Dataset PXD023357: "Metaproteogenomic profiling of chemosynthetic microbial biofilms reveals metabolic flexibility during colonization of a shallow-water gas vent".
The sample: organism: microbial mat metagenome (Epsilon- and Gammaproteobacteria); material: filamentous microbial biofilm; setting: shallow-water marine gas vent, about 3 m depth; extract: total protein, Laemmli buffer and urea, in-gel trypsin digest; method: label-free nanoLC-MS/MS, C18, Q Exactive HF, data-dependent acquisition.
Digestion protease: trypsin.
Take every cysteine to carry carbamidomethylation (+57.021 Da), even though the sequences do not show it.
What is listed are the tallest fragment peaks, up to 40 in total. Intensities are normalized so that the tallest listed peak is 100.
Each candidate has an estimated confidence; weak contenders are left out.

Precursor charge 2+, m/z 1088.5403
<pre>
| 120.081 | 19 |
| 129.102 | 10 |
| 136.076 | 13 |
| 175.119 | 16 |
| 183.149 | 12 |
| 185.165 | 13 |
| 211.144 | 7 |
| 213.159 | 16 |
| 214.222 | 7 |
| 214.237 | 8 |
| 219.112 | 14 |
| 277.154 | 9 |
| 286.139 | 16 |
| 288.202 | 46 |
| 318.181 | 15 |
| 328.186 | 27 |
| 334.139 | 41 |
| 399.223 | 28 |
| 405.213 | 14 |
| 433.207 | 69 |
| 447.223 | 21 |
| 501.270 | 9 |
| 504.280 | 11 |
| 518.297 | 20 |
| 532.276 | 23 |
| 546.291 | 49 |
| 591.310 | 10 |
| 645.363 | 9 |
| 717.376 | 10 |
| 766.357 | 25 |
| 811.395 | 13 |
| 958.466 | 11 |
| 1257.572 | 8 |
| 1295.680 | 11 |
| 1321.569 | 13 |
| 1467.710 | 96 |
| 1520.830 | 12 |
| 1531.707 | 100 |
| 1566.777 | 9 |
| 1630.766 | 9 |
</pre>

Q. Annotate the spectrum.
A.
175.12: y1
288.20: y2
504.28: y4
591.31: y5
811.40: y7
958.47: y8
1321.57: y11
1531.71: y13
766.36: y13^2
1630.77: y14
213.16: b2
328.19: b3
399.22: b4
546.29: b5
645.36: b6
1257.57: y11-CH4SO
1467.71: y13-CH4SO
1566.78: y14-CH4SO
185.17: a2
518.30: a5
183.15: int. PL-CO
211.14: int. PL
219.11: int. AF
286.14: int. VDA
318.18: int. AFV
334.14: int. DAF
433.21: int. VDAF
120.08: immonium F
136.08: immonium Y

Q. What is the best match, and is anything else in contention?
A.
- IVDAFVPLSEM[Oxidation]FGYSTDLR, probability 99%

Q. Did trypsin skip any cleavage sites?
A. No, none.

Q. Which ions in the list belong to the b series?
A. b2, b3, b4, b5 and b6.

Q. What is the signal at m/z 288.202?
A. Peak m/z 288.202 -> y2: the last 2 residues (LR), charge 1+.